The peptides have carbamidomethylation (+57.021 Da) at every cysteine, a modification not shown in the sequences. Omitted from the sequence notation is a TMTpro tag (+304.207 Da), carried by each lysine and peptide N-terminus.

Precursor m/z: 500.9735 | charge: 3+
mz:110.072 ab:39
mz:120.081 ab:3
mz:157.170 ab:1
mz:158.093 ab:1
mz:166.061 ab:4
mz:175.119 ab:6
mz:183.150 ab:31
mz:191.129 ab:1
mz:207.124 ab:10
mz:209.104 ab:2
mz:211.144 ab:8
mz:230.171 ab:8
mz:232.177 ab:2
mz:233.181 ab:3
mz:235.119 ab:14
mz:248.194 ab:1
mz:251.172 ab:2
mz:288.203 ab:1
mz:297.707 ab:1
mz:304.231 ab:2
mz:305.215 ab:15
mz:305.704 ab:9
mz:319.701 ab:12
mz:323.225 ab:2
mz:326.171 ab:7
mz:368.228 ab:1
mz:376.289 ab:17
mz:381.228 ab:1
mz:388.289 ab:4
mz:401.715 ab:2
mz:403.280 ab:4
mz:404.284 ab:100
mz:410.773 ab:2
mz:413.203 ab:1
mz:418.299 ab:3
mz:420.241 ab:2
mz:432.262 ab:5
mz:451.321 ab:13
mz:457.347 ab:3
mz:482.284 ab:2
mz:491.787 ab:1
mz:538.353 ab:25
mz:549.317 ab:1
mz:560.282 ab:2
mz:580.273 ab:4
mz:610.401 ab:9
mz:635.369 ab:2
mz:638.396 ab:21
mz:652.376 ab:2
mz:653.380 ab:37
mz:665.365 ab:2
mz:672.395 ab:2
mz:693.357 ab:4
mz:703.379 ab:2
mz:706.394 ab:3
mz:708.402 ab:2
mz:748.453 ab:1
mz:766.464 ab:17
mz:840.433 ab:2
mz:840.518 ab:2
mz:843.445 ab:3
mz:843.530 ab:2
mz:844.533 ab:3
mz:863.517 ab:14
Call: VPHPLDSK
How sure: 0.99
Runners-up: none
Modified residues: only the fixed ones | Explained intensity: 80% | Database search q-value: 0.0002 | Source protein: Mediator of RNA polymerase II transcription subunit 13-like (MED13L, Q71F56) | Taxon: Homo sapiens | Measured neutral mass: 1499.899 Da | Order not fixed by the main ion series: P2-H3
Peak labels: 451.32 y1, 538.35 y2, 653.38 y3, 766.46 y4, 863.52 y5, 432.26 y5++, 549.32 y7++, 404.28 b1, 638.40 b3, 319.70 b3++, 368.23 b4++, 482.28 b6++, 635.37 y3-H2O, 748.45 y4-H2O, 491.79 y6-H2O++, 376.29 a1, 610.40 a3, 183.15 int(PL-CO), 207.12 int(PH-CO), 211.14 int(PL), 235.12 int(PH), 326.17 int(PLD), 413.20 int(PLDS), 560.28 int(PHPLD), 110.07 imm(H), 305.22 cleaved tag

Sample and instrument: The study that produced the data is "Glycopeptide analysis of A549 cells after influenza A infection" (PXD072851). Sample details: organism: Homo sapiens; influenza A virus; strain: A549; material: cells; fraction: F13. Digestion protease: trypsin. The method of fragmentation was HCD.